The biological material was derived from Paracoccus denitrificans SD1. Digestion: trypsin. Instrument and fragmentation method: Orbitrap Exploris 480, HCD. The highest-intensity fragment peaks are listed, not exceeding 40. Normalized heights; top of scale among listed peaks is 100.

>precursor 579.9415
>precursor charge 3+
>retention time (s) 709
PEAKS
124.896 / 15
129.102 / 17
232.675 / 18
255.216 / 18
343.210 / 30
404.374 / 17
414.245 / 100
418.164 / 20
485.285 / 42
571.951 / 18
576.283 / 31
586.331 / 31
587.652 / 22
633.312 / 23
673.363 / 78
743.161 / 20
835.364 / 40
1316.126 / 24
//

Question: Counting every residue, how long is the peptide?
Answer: Its length is 17 residues.

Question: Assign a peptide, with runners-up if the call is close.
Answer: RYAGQGSDTESTAAAPR
Probability: 0.99

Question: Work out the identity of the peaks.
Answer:
343.21  y(3)
414.25  y(4)
485.29  y(5)
576.28  b(5)
586.33  y(6)
633.31  b(6)
673.36  y(7)
835.36  b(8)

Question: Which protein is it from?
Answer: Replication protein, putative (Pden_2912, A1B652), residues 292 to 308.